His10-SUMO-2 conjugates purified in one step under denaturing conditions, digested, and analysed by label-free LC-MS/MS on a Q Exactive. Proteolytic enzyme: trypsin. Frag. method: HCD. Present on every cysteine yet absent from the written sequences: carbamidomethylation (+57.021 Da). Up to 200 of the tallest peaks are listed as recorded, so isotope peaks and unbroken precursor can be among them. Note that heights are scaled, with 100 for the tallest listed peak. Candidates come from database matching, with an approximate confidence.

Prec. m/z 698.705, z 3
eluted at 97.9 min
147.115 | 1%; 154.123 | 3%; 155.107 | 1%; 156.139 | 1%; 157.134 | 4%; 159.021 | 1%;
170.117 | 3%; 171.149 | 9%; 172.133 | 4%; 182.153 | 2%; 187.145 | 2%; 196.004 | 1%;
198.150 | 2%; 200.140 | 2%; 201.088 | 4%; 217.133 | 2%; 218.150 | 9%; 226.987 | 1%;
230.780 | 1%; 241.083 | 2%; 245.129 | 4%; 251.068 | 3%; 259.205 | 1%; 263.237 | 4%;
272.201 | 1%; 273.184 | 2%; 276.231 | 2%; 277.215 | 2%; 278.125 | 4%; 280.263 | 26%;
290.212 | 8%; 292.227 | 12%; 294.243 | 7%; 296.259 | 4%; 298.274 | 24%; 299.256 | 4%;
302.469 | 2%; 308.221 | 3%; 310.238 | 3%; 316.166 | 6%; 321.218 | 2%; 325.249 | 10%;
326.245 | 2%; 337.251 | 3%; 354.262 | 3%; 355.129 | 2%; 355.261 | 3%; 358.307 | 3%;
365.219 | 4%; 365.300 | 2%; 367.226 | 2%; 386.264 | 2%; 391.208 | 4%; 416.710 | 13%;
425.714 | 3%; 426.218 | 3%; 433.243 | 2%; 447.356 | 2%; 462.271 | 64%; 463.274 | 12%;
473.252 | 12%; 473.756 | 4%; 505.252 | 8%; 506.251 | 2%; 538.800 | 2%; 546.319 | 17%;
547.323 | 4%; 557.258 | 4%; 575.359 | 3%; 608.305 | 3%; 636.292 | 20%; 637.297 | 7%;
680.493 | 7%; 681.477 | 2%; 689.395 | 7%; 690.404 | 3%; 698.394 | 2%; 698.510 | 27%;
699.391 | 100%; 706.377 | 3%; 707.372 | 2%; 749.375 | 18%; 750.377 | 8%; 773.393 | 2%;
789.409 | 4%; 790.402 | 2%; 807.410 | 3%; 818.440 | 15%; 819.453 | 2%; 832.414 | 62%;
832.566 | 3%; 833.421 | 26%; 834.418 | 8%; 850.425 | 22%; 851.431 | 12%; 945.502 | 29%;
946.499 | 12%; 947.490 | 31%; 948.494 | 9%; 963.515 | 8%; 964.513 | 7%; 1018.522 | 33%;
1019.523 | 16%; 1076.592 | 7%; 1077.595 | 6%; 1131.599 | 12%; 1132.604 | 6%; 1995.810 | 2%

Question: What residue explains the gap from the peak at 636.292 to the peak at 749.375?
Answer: It works out to 113.083, which fits leucine or isoleucine (L/I) (residue mass 113.084).

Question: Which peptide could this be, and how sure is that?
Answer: [Carbamyl]-PHINMLTILAEENLPFAK 99%

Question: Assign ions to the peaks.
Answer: 462.271 [y4], 832.414 [b7-H2O], 1018.522 [y9], 947.490 [y8], 945.502 [b8-H2O], 833.421 [b7-H2O 13C], 850.425 [b7], 636.292 [b5], 749.375 [b6], 1019.523 [y9 13C], 818.440 [y7], 416.710 [b7-H2O(2+)], 463.274 [y4 13C], 946.499 [b8-H2O 13C], 851.431 [b7 13C], 473.252 [b8-H2O(2+)], 1131.599 [y10], 948.494 [y8 13C], 218.150 [y2], 963.515 [b8], 505.252 [b4], 834.418 [b7-H2O 13C2], 750.377 [b6 13C], 637.297 [b5 13C], 964.513 [b8 13C], 1076.592 [b9], 689.395 [y6], 1132.604 [y10 13C], 316.166 [internal PFA], 1077.595 [b9 13C], 278.125 [b2], 473.756 [b8-H2O(2+) 13C], 391.208 [b3], 365.219 [y3], 201.088 [internal AE], 245.129 [internal PF], 690.404 [y6 13C], 425.714 [b7(2+)], 575.359 [y5], 426.218 [b7(2+) 13C], 217.133 [internal PF-CO], 538.800 [b9(2+)], 200.140 [y2-H2O], 506.251 [b4 13C], 147.115 [y1]

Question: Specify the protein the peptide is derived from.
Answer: Pre-mRNA cleavage complex 2 protein Pcf11 (PCF11, O94913), residues 35 to 52.

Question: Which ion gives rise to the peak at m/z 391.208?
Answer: At m/z 391.208 the ion is b3, which denotes the first 3 residues (PHI), charge 1+.